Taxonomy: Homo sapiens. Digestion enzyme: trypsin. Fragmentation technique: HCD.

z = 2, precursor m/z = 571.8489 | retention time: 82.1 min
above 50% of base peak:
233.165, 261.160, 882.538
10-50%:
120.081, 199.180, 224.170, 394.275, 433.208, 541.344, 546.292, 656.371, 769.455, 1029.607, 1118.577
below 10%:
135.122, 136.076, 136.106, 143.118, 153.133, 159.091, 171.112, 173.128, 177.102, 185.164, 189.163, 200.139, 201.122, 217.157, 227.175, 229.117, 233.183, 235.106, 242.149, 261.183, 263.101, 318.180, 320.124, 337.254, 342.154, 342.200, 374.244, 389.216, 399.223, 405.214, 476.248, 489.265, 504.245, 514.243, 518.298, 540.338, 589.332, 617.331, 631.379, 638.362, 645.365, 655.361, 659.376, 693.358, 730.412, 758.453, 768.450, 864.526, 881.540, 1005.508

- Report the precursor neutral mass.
  It comes to 1141.683 Da, via (m/z − 1.00728) × 2.

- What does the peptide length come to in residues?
  Number of residues: 10.

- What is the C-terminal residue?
  Lysine, K.

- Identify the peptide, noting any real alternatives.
  - LFLIDFGLAK[Label:13C(6)]: 99%

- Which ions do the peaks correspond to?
  120.081 [F immonium] | 135.122 [y1-H2O+] | 136.106 [y1-NH3+] | 143.118 [internal-GL-CO] | 153.133 [y1+] | 171.112 [internal-GL] | 199.180 [internal-LI-CO] | 201.122 [internal-ID-CO] | 224.170 [y2+] | 227.175 [internal-LI] | 229.117 [internal-ID] | 233.165 [a2+] | 235.106 [internal-DF-CO] | 242.149 [internal-GLA] | 261.160 [b2+] | 263.101 [internal-DF] | 318.180 [internal-FGL] | 320.124 [internal-DFG] | 337.254 [y3+] | 342.200 [internal-LID] | 374.244 [b3+] | 389.216 [internal-FGLA] | 394.275 [y4+] | 433.208 [internal-IDFG] | 489.265 [internal-FLID] | 541.344 [y5+] | 638.362 [y6-H2O+] | 656.371 [y6+] | 769.455 [y7+] | 864.526 [y8-H2O+] | 882.538 [y8+] | 1029.607 [y9+]

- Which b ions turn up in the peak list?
  b2 and b3.

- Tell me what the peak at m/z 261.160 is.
  m/z 261.160 is assigned as b2+, that is, the first 2 residues (LF), charge 1+.

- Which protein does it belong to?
  Casein kinase I isoform alpha-like (CSNK1A1L, Q8N752), residues 153 to 162 (not unique: other genes encoding it, 1).